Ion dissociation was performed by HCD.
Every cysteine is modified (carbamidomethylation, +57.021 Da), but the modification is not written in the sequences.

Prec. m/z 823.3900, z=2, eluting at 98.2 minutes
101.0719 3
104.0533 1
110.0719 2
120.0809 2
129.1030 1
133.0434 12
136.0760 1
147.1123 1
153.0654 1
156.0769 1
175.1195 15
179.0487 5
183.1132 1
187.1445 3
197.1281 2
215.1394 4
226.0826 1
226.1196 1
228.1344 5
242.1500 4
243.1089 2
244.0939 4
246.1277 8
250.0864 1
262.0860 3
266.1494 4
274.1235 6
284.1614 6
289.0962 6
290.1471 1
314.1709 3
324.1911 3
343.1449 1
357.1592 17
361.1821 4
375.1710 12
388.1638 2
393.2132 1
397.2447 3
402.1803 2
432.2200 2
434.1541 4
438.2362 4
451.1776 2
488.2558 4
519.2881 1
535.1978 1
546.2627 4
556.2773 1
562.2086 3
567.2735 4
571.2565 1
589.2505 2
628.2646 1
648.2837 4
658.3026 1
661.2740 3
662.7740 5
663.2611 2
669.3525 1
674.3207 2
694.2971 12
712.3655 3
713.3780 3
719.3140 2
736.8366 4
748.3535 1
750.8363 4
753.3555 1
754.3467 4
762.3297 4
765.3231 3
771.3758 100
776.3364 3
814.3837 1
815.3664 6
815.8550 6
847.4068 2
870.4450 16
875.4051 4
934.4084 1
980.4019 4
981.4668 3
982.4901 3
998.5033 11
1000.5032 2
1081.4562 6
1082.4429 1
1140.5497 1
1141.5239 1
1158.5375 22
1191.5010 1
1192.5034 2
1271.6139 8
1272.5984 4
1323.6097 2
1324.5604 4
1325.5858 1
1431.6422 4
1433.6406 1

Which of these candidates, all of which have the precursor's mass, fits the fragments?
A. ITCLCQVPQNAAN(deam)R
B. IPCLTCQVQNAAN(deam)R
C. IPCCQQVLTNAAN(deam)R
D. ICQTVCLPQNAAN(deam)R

Select A (ITCLCQVPQNAAN(deam)R). A count of matched b and y ions gives 18 for A, 6 for B, 5 for C and 11 for D.

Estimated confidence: 99%
Fragment matches: y7 (771.38), y10 (1158.54), b3-H2O (357.16), y8 (870.45), y1 (175.12), b3 (375.17), imm C(cam) (133.04), y9 (998.50), int. CL-CO (246.13), y11 (1271.61), int. CL (274.12), int. CQ (289.10), int. QV (228.13), b2 (215.14), b7 (875.41), b4 (488.26), y5 (546.26), b5 (648.28), y7-NH3 (754.35), y12 (1431.64), int. CLC (434.15), y3 (361.18), int. CLCQ (562.21), int. TC (262.09), b6 (776.34), y9-NH3 (981.47), imm Q (101.07), a2 (187.14), int. LCQ (402.18), int. QN (243.11), int. CQV (388.16), b2-H2O (197.13), y6 (674.32), y4 (432.22), int. PQ (226.12), y2 (290.15), a6 (748.35), y10-NH3^2 (571.26), p-H2O^2 (814.38), y10-NH3 (1141.52), int. TCLC (535.20)